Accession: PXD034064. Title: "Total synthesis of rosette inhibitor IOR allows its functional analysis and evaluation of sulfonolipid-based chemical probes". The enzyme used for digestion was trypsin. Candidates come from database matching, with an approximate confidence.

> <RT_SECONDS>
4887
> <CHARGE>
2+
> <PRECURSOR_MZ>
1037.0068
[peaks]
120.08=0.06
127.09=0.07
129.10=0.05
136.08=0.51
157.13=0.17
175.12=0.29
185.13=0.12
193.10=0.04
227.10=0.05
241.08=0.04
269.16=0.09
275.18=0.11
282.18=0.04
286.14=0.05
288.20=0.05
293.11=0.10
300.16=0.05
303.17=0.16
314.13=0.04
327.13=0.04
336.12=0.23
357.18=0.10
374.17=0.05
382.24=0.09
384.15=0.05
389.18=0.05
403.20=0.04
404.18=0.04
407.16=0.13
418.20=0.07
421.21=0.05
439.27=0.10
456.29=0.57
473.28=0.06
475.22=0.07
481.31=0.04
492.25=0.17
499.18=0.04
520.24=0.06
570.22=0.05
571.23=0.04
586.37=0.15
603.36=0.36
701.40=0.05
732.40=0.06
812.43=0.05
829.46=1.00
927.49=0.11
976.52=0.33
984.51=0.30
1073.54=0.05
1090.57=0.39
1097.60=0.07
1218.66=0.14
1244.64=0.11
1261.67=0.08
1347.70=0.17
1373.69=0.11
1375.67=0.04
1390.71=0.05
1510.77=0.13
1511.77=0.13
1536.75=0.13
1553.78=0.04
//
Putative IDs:
* ALDGYYEK[Carbamyl]NFPEFPALR, 90%
Modifications: carbamylation on K8
Intensity explained: 68%
Cleavages seen: 14 of 16
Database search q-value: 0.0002
Taxon: Salpingoeca rosetta
Precursor neutral mass: 2071.999 Da
Residues the ladder does not order: A1-L2, P14-A15
Assignments: 829.46 y7; 456.29 y4; 136.08 Y immonium; 1090.57 y9; 603.36 y5; 976.52 y8; 175.12 y1; 336.12 int DGY; 157.13 a2; 492.25 a5; 1536.75 y12-NH3; 185.13 b2; 1373.69 y11-NH3; 1244.64 y10-NH3; 439.27 y4-NH3; 357.18 b4; 293.11 int YE; 1261.67 y10; 120.08 F immonium; 520.24 b5; 732.40 y6; 1390.71 y11; 288.20 y2; 286.14 int LDG; 374.17 int FPE; 384.15 int GYY; 227.10 int PE; 300.16 b3; 812.43 y7-NH3; 1073.54 y9-NH3; 1553.78 y12; 327.13 int YY; 282.18 int PAL